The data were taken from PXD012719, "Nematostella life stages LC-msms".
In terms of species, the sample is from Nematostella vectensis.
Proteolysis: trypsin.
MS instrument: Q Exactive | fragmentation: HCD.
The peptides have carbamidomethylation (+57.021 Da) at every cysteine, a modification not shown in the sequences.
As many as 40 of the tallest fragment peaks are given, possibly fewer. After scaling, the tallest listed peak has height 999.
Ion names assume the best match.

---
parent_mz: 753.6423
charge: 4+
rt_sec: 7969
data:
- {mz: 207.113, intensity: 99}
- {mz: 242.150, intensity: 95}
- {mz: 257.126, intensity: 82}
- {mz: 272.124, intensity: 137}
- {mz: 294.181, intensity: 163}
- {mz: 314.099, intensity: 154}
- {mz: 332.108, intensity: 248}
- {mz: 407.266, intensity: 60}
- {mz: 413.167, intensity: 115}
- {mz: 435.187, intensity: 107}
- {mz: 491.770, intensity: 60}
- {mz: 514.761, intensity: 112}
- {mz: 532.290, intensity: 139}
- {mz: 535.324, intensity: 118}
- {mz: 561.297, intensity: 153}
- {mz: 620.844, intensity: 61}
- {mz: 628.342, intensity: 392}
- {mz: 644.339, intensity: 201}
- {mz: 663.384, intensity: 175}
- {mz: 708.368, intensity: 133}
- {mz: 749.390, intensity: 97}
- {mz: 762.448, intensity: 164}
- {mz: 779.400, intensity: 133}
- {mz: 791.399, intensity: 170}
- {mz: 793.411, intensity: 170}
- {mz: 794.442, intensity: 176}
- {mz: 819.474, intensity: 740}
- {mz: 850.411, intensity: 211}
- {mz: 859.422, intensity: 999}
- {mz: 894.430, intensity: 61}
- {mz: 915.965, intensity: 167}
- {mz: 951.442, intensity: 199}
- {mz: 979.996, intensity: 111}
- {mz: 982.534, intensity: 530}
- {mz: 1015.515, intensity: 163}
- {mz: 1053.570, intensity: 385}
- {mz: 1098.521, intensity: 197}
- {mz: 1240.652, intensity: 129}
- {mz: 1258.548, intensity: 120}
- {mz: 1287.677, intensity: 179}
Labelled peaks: int LQ (242.15), int QQ (257.13), y(2) (294.18), b(3)-H2O (314.10), b(3) (332.11), y(3) (407.27), b(4)-H2O (413.17), y(8)^2 (491.77), b(9)^2 (514.76), y(4) (535.32), b(11)^2 (620.84), y(5) (663.38), precursor-NH3^4 (749.39), y(6) (762.45), y(7) (819.47), b(16)-H2O^2 (850.41), b(16)^2 (859.42), b(17)^2 (915.97), b(18)^2 (980.00), y(8) (982.53), b(19)^2 (1015.52), y(9) (1053.57), b(11) (1240.65)
ID: DDTVPHLIHLVSTSSDLQAYGVQQLFK (confidence 99%)
Mods: none | Calculated mass: 3010.5400 Da | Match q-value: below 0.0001